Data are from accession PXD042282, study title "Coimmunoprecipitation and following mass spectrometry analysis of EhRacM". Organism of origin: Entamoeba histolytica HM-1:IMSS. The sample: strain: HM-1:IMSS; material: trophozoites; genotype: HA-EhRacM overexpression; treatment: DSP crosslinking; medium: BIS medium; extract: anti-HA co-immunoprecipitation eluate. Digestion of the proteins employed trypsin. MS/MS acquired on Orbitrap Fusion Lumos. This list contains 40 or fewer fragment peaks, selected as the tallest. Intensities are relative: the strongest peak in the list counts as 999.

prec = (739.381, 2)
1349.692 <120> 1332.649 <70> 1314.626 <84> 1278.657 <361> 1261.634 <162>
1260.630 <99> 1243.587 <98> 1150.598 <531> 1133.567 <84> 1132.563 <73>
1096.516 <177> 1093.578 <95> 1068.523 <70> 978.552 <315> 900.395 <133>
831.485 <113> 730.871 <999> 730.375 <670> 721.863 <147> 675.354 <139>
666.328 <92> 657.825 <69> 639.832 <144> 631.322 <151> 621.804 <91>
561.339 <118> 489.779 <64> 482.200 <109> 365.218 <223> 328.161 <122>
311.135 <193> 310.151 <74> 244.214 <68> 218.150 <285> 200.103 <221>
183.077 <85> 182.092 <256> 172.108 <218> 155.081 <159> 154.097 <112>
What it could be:
1. QAQGDFNRPVFAK (99%)
PTMs: none
Elemental formula: C66H100N20O19
Bonds covered: 10 of 12
Source protein: Grainin, putative (EHI_120360, B1N4A1)
Order not shown by the fragments: N7-R8, P9-V10
Interpreted peaks:
* 172.108 = a2+
* 182.092 = b2-H2O+
* 183.077 = b2-NH3+
* 200.103 = b2+
* 218.150 = y2+
* 310.151 = b3-H2O+
* 311.135 = b3-NH3+
* 328.161 = b3+
* 365.218 = y3+
* 482.200 = b5-H2O+
* 489.779 = y8++
* 561.339 = y5+
* 621.804 = b11-H2O++
* 631.322 = y11-NH3++
* 639.832 = y11++
* 666.328 = b12++
* 675.354 = y12++
* 730.375 = precursor-H2O++
* 730.871 = precursor-NH3++
* 831.485 = y7+
* 900.395 = b8-NH3+
* 978.552 = y8+
* 1093.578 = y9+
* 1096.516 = b10-NH3+
* 1133.567 = y10-NH3+
* 1150.598 = y10+
* 1243.587 = b11-NH3+
* 1261.634 = y11-NH3+
* 1278.657 = y11+
* 1314.626 = b12-NH3+
* 1349.692 = y12+